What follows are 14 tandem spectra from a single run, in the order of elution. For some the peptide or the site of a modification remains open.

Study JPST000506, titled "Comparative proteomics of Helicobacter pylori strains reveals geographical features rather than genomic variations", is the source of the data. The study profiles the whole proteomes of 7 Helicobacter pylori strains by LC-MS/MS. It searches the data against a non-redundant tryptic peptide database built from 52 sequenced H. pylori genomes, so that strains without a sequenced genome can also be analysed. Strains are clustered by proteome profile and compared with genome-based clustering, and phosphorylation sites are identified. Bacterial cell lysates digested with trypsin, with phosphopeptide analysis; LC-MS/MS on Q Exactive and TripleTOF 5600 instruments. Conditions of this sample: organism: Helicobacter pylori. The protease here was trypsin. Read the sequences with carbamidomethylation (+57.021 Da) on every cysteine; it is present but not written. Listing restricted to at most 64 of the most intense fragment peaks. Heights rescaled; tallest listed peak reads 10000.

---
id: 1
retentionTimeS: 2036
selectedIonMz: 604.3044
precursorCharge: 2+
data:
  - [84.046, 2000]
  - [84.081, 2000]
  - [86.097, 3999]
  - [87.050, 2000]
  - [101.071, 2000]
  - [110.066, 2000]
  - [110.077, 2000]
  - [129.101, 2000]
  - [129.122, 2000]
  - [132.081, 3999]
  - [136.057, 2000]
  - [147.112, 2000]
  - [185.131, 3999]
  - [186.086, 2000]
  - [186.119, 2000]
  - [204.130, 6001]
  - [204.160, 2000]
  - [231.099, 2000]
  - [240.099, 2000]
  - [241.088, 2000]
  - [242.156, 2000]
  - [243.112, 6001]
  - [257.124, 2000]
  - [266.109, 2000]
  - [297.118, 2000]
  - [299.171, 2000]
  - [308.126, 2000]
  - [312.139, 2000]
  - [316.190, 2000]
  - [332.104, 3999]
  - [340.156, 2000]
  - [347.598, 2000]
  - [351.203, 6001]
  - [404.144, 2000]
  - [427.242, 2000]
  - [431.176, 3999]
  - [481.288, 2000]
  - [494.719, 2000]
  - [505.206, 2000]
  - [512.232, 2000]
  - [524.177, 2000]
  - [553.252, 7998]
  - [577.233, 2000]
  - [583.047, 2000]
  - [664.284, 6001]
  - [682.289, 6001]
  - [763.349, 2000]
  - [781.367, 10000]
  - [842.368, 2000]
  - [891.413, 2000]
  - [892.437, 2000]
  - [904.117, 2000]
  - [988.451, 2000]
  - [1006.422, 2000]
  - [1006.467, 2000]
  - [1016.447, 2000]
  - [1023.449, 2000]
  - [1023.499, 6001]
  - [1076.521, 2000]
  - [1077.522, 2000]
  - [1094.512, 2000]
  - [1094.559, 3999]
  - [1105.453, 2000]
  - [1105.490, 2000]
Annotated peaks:
- imm(K-NH3), 84.08
- imm(L/I), 86.10
- imm(Q), 101.07
- y1-H2O, 129.10
- y1, 147.11
- b2, 185.13
- b3, 299.17
- y3, 351.20
- internal-VESD, 431.18
- y9^2, 512.23
- y5, 553.25
- y6-H2O, 664.28
- y7-H2O, 763.35
- y7, 781.37
- y8-H2O, 891.41
- y9-NH3, 1006.47
- y10-H2O, 1076.52
- y10-H2O isotope, 1077.52
- y10, 1094.51
Top candidate: LANQVESDFGK
Probability: 0.99
Modifications: none

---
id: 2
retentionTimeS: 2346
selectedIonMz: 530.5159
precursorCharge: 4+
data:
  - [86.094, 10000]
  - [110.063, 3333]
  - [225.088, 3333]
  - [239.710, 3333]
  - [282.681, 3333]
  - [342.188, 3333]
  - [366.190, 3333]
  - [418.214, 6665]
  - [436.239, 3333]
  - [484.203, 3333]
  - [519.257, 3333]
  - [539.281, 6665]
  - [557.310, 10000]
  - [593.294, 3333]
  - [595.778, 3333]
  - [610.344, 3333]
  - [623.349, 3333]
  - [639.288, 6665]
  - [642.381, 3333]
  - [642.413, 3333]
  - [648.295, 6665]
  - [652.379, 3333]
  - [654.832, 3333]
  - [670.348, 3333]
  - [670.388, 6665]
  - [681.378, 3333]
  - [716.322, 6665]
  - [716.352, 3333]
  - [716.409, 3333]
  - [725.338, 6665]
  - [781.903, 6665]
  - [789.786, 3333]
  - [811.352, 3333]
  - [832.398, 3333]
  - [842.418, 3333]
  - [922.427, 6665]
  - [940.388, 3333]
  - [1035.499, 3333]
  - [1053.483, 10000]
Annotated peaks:
- imm(L/I), 86.09
- y4, 519.26
- b5, 557.31
- y9^2, 595.78
- y10^2, 639.29
- y5, 648.30
- b6-H2O, 652.38
- b6, 670.39
- y12-H2O^2, 716.32
- y12^2, 725.34
- y6, 811.35
- y14^2, 832.40
- b15-H2O^2, 842.42
- y7, 940.39
- y8, 1053.48
Top candidate: ERGITIATSHIEYETENR
Probability: 0.99
Modifications: none

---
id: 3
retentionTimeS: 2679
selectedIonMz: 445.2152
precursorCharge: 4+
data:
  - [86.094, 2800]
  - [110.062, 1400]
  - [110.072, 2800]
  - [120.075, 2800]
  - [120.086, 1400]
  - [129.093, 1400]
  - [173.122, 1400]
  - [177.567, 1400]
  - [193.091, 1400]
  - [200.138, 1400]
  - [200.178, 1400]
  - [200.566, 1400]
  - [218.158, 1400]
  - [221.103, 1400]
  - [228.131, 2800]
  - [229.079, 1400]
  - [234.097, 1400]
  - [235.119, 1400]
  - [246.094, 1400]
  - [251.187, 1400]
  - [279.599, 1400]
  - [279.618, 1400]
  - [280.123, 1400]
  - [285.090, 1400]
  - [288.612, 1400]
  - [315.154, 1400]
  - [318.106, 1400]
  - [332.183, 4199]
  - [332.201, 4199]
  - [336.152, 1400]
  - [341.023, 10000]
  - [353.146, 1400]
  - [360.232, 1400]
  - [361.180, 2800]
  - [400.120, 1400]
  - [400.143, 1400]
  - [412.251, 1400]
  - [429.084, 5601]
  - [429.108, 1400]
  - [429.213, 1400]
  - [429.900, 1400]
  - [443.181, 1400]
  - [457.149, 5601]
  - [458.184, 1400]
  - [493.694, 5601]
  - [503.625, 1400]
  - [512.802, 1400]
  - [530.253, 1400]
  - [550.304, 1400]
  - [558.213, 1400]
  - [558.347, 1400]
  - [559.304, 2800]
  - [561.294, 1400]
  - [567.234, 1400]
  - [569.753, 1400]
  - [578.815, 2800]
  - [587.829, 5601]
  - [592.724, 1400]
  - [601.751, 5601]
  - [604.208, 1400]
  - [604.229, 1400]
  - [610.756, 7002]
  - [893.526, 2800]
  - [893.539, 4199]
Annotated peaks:
- imm(L/I), 86.09
- imm(H), 110.07
- y2-H2O, 200.14
- b3^2, 200.57
- b2-CH4SO, 221.10
- b4^2, 229.08
- parent-CH4SO^4, 429.21
- b4, 457.15
- b9^2, 493.69
- y10-H2O^2, 550.30
- b10-H2O^2, 558.21
- y10^2, 559.30
- b10^2, 567.23
- y11-H2O^2, 578.82
- b5, 604.23
- y8, 893.53
Top candidate: HM[Oxidation]DGFGSHTFSLINAK
Probability: 0.90
Modifications: oxidation on M2

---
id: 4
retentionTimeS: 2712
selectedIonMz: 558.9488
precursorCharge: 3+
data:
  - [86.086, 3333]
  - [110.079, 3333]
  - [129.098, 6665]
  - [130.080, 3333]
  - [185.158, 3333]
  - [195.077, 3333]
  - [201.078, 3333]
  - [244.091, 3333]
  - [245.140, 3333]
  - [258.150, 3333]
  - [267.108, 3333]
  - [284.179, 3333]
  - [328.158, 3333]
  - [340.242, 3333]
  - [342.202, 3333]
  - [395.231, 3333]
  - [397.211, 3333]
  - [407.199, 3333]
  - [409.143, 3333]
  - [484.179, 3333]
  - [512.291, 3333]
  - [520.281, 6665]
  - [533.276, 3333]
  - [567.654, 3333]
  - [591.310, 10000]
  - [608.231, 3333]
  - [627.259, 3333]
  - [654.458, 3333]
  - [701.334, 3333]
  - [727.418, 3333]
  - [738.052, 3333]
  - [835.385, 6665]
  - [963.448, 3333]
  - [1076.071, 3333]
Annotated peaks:
- y2-H2O, 258.15
- b3, 342.20
- b4-H2O, 395.23
- y3, 407.20
- y4, 520.28
- y5, 591.31
- y7, 835.39
- y8, 963.45
Top candidate: LVEAVAEQDEALMEK
Probability: 0.90
Modifications: none

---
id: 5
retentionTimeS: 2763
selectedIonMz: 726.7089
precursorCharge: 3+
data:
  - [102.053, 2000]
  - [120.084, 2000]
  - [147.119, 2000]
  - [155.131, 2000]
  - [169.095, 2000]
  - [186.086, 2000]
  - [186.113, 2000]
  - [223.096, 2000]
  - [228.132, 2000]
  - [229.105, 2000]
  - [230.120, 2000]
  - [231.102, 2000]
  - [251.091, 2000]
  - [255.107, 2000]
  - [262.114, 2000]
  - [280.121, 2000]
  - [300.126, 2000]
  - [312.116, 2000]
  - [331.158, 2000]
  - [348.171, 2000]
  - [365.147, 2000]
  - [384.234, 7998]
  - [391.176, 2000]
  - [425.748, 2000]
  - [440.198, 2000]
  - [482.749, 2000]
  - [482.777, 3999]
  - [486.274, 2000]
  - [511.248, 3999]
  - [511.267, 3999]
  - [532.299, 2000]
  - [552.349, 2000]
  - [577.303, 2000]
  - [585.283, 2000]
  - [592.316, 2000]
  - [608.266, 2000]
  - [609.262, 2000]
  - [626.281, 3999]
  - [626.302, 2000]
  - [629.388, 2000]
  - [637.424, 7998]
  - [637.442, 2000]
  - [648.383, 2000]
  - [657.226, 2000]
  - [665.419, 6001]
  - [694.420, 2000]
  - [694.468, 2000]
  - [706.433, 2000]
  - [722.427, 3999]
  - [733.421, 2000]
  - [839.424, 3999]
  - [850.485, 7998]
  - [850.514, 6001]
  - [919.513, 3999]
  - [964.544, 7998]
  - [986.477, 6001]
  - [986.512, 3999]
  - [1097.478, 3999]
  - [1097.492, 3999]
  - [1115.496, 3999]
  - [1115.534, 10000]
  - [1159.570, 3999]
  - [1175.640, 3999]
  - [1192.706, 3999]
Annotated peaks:
- b2, 228.13
- y3-NH3, 331.16
- internal-YNS, 365.15
- b3, 384.23
- b8^2, 425.75
- b9^2, 482.78
- y4, 511.25
- b10^2, 532.30
- y5-H2O, 608.27
- y5-NH3, 609.26
- y5, 626.28
- b6-NH3, 648.38
- b6, 665.42
- b7, 722.43
- b8, 850.49
- b9, 964.54
- y8, 986.48
- y9-H2O, 1097.49
- y9, 1115.50
- b11-NH3, 1175.64
Top candidate: NLRPAIGQNVEFNVDYNSK
Probability: 0.99
Modifications: none

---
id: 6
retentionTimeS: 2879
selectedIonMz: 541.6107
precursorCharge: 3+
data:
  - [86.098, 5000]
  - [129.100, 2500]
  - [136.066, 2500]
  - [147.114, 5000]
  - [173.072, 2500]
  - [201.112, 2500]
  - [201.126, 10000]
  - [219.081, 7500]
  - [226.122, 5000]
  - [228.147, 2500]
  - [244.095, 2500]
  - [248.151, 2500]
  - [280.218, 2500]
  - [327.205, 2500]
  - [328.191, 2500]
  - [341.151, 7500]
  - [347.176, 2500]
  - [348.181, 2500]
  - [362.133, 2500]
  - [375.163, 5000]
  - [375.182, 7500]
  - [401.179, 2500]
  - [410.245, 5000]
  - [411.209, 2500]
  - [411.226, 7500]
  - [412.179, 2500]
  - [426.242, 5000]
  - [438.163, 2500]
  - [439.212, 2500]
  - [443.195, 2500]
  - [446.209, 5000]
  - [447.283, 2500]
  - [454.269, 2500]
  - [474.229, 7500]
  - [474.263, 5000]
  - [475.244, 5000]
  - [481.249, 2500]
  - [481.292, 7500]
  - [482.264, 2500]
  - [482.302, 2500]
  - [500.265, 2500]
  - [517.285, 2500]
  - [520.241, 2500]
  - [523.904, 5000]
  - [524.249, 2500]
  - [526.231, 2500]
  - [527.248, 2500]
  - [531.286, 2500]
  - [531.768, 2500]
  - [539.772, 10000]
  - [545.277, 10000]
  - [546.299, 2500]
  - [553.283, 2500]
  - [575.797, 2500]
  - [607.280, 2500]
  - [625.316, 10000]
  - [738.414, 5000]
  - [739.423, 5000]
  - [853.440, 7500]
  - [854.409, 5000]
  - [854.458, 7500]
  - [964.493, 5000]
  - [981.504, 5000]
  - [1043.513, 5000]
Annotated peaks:
- imm(L/I), 86.10
- y1, 147.11
- b2, 219.08
- internal-AGVV, 327.21
- internal-DIV, 328.19
- a4, 347.18
- b4, 375.16
- b5-CH4SO, 410.25
- y3, 411.23
- b5, 474.23
- a6, 517.29
- y9^2, 539.77
- b6, 545.28
- y5, 625.32
- y6, 738.41
- y7, 853.44
- y8, 981.50
Top candidate: M[Oxidation]AGVVAPQDIVDYTK
Probability: 0.99
Modifications: oxidation on M1

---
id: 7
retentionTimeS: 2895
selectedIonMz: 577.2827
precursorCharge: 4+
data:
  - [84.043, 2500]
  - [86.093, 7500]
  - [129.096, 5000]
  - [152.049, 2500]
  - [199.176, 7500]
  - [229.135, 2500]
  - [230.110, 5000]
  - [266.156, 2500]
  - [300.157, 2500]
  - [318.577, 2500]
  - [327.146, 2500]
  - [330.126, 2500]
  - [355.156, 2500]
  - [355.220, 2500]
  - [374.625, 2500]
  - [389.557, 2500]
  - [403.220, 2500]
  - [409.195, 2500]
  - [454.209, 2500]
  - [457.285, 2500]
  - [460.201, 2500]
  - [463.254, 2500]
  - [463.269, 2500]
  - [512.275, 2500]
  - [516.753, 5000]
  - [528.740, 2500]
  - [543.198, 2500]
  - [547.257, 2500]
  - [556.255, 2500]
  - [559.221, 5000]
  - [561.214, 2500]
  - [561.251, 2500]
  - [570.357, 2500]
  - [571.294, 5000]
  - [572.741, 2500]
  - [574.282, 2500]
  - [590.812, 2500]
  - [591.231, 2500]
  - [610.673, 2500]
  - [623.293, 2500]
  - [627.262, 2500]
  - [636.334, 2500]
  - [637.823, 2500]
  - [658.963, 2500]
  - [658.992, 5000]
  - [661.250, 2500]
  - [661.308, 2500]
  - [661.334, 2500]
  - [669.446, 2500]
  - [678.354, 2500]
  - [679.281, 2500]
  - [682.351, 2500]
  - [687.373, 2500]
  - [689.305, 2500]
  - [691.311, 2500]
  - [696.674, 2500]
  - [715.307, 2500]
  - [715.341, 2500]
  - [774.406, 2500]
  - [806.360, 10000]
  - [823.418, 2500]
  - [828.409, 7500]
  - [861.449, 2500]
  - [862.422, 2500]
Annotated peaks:
- imm(E-H2O), 84.04
- y8^2, 516.75
- y10^2, 637.82
Top candidate: SVSQGM[Oxidation]ELALEIVQEDEEKR
Probability: 0.60

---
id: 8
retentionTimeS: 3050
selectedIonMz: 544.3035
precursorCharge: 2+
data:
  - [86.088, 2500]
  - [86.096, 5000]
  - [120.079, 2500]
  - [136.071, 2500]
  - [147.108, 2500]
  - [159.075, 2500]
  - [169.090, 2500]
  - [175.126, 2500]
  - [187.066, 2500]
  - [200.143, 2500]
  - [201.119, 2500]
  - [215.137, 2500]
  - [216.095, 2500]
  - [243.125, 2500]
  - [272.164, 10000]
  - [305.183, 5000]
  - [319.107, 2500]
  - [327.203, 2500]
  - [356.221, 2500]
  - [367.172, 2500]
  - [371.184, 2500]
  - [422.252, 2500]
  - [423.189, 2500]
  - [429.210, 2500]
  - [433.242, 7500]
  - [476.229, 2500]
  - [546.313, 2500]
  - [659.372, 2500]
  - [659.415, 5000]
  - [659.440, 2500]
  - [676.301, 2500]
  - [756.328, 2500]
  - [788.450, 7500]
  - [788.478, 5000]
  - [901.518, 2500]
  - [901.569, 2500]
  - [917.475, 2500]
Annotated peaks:
- imm(L/I), 86.10
- a2, 159.08
- a3, 272.16
- y3, 305.18
- internal-LEL, 356.22
- y4, 433.24
- y6, 659.42
- y7, 788.45
- y8, 901.52
Top candidate: DALELLQSAK
Probability: 0.98
Modifications: none

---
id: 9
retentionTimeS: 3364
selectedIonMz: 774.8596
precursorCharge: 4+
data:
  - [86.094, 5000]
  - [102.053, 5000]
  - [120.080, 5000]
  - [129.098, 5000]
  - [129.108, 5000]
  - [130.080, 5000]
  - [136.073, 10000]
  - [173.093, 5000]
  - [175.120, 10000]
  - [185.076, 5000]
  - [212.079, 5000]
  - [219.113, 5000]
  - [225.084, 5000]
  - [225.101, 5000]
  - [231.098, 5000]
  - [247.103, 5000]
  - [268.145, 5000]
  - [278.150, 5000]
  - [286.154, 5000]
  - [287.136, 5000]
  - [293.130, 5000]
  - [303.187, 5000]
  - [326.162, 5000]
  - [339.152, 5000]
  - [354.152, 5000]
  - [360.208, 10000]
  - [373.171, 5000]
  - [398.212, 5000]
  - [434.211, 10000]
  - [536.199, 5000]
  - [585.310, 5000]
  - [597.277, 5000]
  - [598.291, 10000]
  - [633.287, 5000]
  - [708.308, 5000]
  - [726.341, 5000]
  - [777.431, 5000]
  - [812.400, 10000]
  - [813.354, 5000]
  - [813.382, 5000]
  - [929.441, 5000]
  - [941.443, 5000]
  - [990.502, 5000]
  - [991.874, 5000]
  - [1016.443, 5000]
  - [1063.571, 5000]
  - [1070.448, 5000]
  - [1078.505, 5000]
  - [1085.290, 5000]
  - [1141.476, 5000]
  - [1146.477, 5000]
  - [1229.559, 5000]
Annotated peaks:
- imm(L/I), 86.09
- imm(E), 102.05
- imm(F), 120.08
- imm(Y), 136.07
- y1, 175.12
- a2, 219.11
- y2-NH3, 286.15
- y3, 434.21
- y4, 597.28
- y5-NH3, 708.31
- y8, 1070.45
- b18^2, 1078.51
- y9, 1141.48
Top candidate: M[Oxidation]VLYQITEQNFNHSFSAEESQYMQR
Probability: 0.90
Modifications: oxidation on M1

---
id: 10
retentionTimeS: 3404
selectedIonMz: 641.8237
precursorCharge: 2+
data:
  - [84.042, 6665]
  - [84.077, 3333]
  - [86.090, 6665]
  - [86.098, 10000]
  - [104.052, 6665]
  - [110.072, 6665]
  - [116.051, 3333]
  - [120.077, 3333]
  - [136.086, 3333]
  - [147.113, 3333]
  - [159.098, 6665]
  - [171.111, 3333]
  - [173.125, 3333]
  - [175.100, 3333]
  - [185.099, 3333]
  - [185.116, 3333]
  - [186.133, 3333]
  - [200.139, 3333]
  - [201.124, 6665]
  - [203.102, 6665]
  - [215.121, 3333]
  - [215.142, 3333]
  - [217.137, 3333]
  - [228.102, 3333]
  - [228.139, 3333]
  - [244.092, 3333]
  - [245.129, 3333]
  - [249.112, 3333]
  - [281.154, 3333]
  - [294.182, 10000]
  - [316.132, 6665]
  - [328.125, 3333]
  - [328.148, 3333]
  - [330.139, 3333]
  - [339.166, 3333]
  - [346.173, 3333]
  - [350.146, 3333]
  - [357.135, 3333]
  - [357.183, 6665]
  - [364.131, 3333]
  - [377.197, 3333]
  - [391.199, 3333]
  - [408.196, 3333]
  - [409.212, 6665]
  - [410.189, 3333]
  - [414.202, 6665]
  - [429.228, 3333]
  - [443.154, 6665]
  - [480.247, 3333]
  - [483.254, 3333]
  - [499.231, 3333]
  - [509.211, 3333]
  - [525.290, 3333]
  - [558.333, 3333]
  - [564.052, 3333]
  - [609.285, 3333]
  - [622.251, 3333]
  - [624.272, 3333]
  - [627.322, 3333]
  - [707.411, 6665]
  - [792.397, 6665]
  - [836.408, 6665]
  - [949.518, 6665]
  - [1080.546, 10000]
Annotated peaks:
- imm(L/I), 86.10
- imm(M), 104.05
- y1, 147.11
- b2, 203.10
- y2, 294.18
- b3-H2O, 316.13
- y3-H2O, 391.20
- y3, 409.21
- internal-NLAD, 414.20
- y4, 480.25
- y7, 836.41
- y8, 949.52
- y9, 1080.55
Top candidate: TTMLENLADFK
Probability: 0.99
Modifications: none

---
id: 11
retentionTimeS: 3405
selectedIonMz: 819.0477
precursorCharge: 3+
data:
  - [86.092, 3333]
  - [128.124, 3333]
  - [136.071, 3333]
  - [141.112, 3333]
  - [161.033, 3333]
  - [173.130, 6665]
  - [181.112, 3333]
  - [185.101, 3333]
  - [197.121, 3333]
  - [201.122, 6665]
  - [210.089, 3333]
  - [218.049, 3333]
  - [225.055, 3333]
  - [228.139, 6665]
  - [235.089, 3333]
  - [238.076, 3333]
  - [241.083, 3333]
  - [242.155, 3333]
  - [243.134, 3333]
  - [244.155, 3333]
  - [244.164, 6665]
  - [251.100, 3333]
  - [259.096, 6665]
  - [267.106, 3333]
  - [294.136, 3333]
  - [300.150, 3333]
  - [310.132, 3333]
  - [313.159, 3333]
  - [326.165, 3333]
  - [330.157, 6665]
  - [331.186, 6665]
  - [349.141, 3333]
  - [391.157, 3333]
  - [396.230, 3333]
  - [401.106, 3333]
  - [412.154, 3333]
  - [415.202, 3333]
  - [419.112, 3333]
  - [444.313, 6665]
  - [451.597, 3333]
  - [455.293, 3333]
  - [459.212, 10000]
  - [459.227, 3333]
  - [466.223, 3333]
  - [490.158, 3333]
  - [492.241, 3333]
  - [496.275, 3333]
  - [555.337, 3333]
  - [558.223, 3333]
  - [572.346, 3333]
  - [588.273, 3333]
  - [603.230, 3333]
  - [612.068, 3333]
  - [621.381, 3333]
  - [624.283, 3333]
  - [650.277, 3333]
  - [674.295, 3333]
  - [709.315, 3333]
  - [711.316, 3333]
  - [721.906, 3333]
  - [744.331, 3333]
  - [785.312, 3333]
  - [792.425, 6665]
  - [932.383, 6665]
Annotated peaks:
- a2, 173.13
- b2, 201.12
- y2, 244.16
- b4, 459.21
- y5, 572.35
- y18^3, 709.32
- y7, 792.43
Top candidate: SLEEIACEEALEECGYQISPK
Probability: 0.90
Modifications: only the fixed ones

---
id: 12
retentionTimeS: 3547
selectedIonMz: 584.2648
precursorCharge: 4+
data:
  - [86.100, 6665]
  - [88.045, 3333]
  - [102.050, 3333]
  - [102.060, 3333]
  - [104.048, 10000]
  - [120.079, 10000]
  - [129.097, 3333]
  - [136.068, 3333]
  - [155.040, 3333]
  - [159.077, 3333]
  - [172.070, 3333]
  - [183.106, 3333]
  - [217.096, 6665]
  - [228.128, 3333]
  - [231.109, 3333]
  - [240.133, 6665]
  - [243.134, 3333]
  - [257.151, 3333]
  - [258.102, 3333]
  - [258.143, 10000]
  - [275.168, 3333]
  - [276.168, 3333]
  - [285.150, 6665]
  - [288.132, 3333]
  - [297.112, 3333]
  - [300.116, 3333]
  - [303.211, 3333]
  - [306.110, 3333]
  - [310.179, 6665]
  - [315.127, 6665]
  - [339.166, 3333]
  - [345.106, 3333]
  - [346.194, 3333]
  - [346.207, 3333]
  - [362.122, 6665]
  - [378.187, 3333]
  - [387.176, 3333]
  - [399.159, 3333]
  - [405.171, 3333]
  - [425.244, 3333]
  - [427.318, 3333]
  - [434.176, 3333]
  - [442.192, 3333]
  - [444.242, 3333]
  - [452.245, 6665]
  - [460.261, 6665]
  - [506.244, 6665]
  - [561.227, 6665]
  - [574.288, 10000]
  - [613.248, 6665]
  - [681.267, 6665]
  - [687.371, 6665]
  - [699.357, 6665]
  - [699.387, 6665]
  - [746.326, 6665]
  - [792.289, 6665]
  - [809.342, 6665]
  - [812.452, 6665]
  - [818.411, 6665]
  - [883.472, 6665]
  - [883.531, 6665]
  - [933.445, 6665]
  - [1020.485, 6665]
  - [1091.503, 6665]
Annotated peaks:
- imm(F), 120.08
- y2-NH3, 258.14
- y2, 275.17
- y3, 346.21
- internal-FGAE, 405.17
- y5, 574.29
- b6, 681.27
- y6, 687.37
- b8-NH3, 792.29
- y7, 818.41
- y8, 933.45
- y9, 1020.49
- y10, 1091.50
Top candidate: NSCATFGAEFSAASDMINNAQK
Probability: 0.90
Modifications: only the fixed ones

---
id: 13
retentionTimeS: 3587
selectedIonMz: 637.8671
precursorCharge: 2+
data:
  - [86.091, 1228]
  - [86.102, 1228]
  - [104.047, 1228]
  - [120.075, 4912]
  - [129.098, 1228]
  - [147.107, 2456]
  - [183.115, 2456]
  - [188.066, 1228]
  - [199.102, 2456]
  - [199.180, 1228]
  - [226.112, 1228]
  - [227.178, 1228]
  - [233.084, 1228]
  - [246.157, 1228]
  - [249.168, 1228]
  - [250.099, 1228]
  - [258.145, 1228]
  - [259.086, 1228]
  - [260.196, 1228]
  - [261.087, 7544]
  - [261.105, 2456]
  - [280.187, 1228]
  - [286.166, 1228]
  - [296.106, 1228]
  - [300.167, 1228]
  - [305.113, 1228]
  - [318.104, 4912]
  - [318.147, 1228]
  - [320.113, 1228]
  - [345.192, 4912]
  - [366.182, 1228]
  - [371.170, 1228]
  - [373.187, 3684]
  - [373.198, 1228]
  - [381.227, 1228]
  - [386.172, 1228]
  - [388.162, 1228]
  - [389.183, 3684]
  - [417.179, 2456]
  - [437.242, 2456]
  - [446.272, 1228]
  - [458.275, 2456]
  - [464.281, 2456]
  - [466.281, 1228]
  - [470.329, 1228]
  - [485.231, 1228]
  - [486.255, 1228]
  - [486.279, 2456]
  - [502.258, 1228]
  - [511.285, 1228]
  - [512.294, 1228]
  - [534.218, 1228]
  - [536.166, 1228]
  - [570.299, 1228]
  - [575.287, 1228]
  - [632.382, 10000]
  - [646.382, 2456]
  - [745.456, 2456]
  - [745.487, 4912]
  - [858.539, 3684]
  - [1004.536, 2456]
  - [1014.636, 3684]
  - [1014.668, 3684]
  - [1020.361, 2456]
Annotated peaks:
- y2, 260.20
- b2, 261.09
- internal-PAGF, 373.19
- a4, 389.18
- b4, 417.18
- y4-H2O, 446.27
- y4, 464.28
- y6, 632.38
- y7, 745.46
- y8, 858.54
- y10, 1014.64
Top candidate: MEGVLIPAGFIK
Probability: 0.99
Modifications: none

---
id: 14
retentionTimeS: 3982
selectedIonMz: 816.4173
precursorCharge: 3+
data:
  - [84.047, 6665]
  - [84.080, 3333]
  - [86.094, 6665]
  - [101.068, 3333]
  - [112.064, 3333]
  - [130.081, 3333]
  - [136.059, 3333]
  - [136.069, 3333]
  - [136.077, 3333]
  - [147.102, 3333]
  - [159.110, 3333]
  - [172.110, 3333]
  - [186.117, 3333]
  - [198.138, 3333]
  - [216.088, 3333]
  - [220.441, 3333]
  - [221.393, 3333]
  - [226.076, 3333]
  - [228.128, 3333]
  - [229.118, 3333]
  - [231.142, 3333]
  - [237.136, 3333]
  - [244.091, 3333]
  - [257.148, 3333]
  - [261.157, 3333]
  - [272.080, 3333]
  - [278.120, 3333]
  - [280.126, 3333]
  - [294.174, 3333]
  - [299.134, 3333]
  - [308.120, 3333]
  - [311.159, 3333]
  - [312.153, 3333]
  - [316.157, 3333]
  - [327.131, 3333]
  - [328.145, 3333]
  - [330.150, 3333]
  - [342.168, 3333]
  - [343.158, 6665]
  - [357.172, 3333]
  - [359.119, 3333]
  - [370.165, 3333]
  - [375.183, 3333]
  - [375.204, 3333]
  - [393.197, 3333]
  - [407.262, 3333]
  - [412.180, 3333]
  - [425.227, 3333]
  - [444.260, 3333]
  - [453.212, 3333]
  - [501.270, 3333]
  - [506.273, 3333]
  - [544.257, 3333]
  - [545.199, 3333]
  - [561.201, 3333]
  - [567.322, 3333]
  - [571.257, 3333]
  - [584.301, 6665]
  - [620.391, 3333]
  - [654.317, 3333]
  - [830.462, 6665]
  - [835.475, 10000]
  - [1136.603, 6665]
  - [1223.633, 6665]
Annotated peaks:
- imm(K-NH3), 84.08
- imm(L/I), 86.09
- imm(Y), 136.08
- b2, 244.09
- y2, 294.17
- internal-SGY, 308.12
- b3, 357.17
- y3, 407.26
- b4-H2O, 453.21
- b5, 584.30
- y7, 835.48
- y10, 1136.60
- y11, 1223.63
Top candidate: ENLNIFVSGYSSDSVTNNVLFK
Probability: 0.90
Modifications: none